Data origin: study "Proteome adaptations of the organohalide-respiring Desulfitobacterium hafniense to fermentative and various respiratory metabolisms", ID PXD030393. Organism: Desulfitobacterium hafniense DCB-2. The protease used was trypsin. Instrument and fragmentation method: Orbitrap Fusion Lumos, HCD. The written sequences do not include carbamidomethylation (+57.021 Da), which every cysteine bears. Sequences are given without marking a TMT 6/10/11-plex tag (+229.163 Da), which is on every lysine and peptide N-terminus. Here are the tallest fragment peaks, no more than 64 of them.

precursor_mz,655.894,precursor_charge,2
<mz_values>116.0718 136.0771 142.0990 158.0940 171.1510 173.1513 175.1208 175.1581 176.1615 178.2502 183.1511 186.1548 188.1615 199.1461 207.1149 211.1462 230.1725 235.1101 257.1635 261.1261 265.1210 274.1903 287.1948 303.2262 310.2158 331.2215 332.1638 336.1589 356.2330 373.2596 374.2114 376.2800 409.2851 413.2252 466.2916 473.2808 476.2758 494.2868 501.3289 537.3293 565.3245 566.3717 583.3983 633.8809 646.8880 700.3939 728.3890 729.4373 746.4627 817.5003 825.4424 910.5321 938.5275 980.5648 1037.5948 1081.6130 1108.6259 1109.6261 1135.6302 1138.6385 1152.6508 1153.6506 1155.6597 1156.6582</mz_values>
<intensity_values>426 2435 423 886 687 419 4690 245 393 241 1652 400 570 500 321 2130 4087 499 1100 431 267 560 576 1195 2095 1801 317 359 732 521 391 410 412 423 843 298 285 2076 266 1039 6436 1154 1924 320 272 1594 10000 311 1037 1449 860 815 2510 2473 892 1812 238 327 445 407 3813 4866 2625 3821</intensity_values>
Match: TYAYPIVVR [99%]
Modifications: only the fixed ones
Molecular formula: C60[13C]4H100N13[15N]O15
Explained intensity: 73%
Backbone bonds with an ion: 8 of 8
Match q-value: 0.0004
Source protein: GMP synthase [glutamine-hydrolyzing] (guaA, B8FNW7)
Residues: 450-458
Species: Desulfitobacterium hafniense
Stretches of unproven order: none
Interpreted peaks:
175.1208: y1+ +R
274.1903: y2+ +V
373.2596: y3+ +V
583.3983: y5+ +PI
746.4627: y6+ +Y
817.5003: y7+ +A
980.5648: y8+ +Y
331.2215: b1+ +T
494.2868: b2+ +Y
565.3245: b3+ +A
728.3890: b4+ +Y
825.4424: b5+ +P
938.5275: b6+ +I
1037.5948: b7+ +V
158.0940: y1-NH3+
257.1635: y2-NH3+
356.2330: y3-NH3+
566.3717: y5-NH3+
729.4373: y6-NH3+
476.2758: b2-H2O+
303.2262: a1+
466.2916: a2+
537.3293: a3+
700.3939: a4+
910.5321: a6+
646.8880: precursor-H2O++
171.1510: int(VV-CO)
183.1511: int(PI-CO)
199.1461: int(VV)
207.1149: int(YA-CO)
211.1462: int(PI)
235.1101: int(YA)
261.1261: int(YP)
310.2158: int(PIV)
332.1638: int(AYP)
374.2114: int(YPI)
409.2851: int(PIVV)
473.2808: int(YPIV)
136.0771: immonium Y
230.1725: whole tag